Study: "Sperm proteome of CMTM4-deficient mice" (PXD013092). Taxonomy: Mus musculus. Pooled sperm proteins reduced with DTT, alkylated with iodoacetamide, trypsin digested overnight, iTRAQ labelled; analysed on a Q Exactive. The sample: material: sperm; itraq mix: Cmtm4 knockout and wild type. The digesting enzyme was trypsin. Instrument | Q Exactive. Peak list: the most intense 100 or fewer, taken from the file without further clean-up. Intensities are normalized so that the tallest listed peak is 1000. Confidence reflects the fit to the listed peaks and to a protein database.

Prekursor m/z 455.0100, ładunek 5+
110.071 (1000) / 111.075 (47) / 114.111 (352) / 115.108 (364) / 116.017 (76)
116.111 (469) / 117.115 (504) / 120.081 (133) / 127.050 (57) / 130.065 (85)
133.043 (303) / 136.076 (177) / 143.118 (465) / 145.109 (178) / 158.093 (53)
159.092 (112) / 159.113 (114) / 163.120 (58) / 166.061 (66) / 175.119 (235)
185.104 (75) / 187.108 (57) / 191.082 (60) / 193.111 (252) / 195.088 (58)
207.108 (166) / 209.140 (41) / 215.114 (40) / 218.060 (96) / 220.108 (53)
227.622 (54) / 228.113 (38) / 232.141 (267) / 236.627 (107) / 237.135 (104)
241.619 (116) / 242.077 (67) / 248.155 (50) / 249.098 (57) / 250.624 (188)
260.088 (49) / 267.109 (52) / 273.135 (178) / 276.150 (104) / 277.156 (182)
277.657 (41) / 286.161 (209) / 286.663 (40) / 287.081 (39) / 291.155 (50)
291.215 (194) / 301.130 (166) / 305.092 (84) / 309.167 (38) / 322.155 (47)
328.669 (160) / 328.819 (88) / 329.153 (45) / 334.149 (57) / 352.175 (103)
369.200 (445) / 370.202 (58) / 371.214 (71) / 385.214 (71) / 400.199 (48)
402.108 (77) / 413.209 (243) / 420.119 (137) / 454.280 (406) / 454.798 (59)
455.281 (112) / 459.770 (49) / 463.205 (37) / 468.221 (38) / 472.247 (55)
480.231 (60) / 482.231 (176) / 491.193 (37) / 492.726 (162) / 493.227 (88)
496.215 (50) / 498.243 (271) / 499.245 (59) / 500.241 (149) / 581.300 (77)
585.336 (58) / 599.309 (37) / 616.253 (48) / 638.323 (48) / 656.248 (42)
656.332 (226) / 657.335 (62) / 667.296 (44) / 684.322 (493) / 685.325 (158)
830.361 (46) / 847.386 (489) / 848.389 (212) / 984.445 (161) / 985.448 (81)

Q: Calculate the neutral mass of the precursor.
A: Neutral mass: 2270.014 Da; formula: (m/z − 1.00728) × 5.

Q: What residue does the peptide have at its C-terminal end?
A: That is arginine (R).

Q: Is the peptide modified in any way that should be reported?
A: Yes, the peptide is modified: an iTRAQ 4-plex tag on the N-terminus and carbamidomethylation on C7.

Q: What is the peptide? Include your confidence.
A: (+144.10)-MHSVGIC(+57.02)GSDVHYWEHGR
Estimated probability: 99%

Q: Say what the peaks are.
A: 175.119 y1, 232.141 y2, 369.200 y3, 185.104 y3^2, 498.243 y4, 684.322 y5, 847.386 y6, 984.445 y7, 492.726 y7^2, 328.819 y7^3, 276.150 b1, 413.209 b2, 207.108 b2^2, 500.241 b3, 250.624 b3^2, 599.309 b4, 656.332 b5, 328.669 b5^2, 385.214 b6^2, 158.093 y1-NH3, 215.114 y2-NH3, 352.175 y3-NH3, 480.231 y4-H2O, 667.296 y5-NH3, 334.149 y5-NH3^2, 830.361 y6-NH3, 482.231 b3-H2O, 241.619 b3-H2O^2, 581.300 b4-H2O, 291.155 b4-H2O^2, 638.323 b5-H2O, 248.155 a1, 472.247 a3, 159.113 SV-CO internal, 187.108 SV internal, 195.088 HG internal, 209.140 VH-CO internal, 218.060 C(+57.02)G internal, 237.135 VH internal, 242.077 GSD-H2O internal, 249.098 EH-H2O internal, 260.088 GSD internal, 267.109 EH internal, 273.135 HY-CO internal, 287.081 C(+57.02)GS-H2O internal, 301.130 HY internal, 305.092 C(+57.02)GS internal, 400.199 VHY internal, 420.119 C(+57.02)GSD internal, 616.253 HYWE internal, 110.071 Imm-H, 133.043 Imm-C(cam), 136.076 Imm-Y, 159.092 Imm-W, 145.109 cleaved tag, 114.111 reporter ion, 115.108 reporter ion, 116.111 reporter ion, 117.115 reporter ion, 111.075 Imm-H 13C, 329.153 y7^3 13C, 370.202 y3 13C, 493.227 y7^2 13C, 499.245 y4 13C, 657.335 b5 13C, 685.325 y5 13C, 848.389 y6 13C, 985.448 y7 13C

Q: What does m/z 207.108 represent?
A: m/z 207.108: b2^2, the first 2 residues (MH), charge 2+.

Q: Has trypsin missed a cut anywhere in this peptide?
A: Zero.

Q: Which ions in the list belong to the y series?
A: y1, y2, y3, y4, y5, y6 and y7.